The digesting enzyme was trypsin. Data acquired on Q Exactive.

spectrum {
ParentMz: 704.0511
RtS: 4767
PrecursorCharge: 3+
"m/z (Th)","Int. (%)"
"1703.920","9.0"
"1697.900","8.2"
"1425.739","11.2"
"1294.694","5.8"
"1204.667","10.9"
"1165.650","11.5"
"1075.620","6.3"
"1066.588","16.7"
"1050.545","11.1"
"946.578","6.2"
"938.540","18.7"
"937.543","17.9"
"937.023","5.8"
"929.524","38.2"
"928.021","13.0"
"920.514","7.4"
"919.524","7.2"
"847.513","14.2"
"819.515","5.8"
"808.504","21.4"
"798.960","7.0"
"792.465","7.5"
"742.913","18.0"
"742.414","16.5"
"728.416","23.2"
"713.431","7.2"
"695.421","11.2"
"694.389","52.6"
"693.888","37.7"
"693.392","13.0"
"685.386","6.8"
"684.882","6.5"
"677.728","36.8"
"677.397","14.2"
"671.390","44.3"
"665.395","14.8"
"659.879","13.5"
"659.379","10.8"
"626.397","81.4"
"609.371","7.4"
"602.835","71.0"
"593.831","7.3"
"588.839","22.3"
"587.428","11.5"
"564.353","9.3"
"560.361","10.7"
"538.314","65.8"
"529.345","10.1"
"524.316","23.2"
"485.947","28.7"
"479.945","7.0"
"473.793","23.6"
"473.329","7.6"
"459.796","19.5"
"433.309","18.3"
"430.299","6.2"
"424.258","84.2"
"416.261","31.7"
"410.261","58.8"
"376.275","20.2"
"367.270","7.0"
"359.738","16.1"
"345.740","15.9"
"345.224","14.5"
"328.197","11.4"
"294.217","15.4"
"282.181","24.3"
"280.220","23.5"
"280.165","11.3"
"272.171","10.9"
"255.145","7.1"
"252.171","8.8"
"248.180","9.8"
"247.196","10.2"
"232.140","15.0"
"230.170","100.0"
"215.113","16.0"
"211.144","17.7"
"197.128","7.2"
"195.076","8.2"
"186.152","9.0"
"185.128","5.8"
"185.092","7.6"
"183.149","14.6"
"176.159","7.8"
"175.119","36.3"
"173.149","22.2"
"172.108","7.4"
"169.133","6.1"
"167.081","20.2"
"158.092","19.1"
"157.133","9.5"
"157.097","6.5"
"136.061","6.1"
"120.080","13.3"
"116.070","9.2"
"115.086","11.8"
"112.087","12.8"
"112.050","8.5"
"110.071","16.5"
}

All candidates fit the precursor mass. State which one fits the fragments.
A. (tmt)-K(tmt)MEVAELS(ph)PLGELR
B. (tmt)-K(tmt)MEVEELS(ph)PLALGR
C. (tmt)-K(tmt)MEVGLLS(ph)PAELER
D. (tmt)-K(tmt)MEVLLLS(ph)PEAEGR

B fits best. For the b and y ions, the match counts are 8 for A, 18 for B, 8 for C and 9 for D.

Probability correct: 99%
Labelled peaks: 112.087 -> R-NH3 immonium; 157.133 -> LA-CO internal; 158.092 -> y1-NH3; 175.119 -> y1; 183.149 -> PL-CO internal; 185.128 -> LA internal; 211.144 -> PL internal; 215.113 -> y2-NH3; 230.170 -> whole tag; 232.140 -> y2; 282.181 -> PLA internal; 294.217 -> b1^2; 328.197 -> y3-NH3; 345.224 -> y3; 359.738 -> b2^2; 416.261 -> y4; 424.258 -> b3^2; 473.793 -> b4^2; 529.345 -> y5; 538.314 -> b5^2; 587.428 -> b1; 593.831 -> b6-H2O^2; 602.835 -> b6^2; 609.371 -> y6-NH3; 626.397 -> y6; 659.379 -> b7^2; 659.879 -> b7^2 13C; 671.390 -> p-H3PO4^3; 693.888 -> b8-H3PO4^2; 694.389 -> b8-H3PO4^2 13C; 695.421 -> y7-H3PO4; 742.414 -> b9-H3PO4^2; 742.913 -> b9-H3PO4^2 13C; 798.960 -> b10-H3PO4^2; 808.504 -> y8-H3PO4; 819.515 -> a3; 847.513 -> b3; 919.524 -> b13-H3PO4^2; 937.543 -> y9-H3PO4; 938.540 -> y9-H3PO4 13C; 946.578 -> b4; 1066.588 -> y10-H3PO4; 1075.620 -> b5; 1165.650 -> y11-H3PO4; 1204.667 -> b6; 1294.694 -> y12-H3PO4; 1425.739 -> y13-H3PO4